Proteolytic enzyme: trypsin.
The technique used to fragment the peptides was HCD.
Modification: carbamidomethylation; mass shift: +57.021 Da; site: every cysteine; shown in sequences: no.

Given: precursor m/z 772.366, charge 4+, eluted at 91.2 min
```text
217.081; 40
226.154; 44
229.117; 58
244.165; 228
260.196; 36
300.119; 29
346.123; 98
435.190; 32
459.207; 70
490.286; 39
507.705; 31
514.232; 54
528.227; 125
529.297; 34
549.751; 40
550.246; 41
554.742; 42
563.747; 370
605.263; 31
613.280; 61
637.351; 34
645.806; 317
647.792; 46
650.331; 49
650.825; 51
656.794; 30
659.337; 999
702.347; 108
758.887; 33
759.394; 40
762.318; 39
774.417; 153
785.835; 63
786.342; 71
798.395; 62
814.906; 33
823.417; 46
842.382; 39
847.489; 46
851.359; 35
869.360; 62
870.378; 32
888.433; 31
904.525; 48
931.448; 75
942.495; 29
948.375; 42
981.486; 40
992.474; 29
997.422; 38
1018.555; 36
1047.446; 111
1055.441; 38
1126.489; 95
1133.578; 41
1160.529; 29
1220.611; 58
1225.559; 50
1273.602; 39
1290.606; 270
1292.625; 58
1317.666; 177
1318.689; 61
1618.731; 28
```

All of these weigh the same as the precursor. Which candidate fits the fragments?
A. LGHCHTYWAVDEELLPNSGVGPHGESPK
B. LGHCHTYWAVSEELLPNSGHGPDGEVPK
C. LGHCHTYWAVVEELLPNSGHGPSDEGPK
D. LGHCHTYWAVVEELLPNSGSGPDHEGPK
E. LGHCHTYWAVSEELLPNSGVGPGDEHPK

Candidate B: LGHCHTYWAVSEELLPNSGHGPDGEVPK.

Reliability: confident, 99%
Fragment ions: 217.081 = internal SE | 226.154 = y2-H2O | 229.117 = internal EV | 244.165 = y2 | 346.123 = internal SEE | 435.190 = b7++ | 459.207 = internal SEEL | 528.227 = b8++ | 529.297 = y5 | 554.742 = b9-H2O++ | 563.747 = b9++ | 605.263 = b5 | 613.280 = b10++ | 645.806 = y13++ | 647.792 = b11-H2O++ | 656.794 = b11++ | 702.347 = y14++ | 758.887 = y15++ | 759.394 = y15++ isotope | 785.835 = b13++ | 786.342 = b13++ isotope | 798.395 = y8 | 814.906 = y16-NH3++ | 823.417 = y16++ | 842.382 = b14++ | 851.359 = b7-H2O | 869.360 = b7 | 931.448 = y18++ | 992.474 = y10 | 1055.441 = b8 | 1126.489 = b9 | 1225.559 = b10 | 1290.606 = y13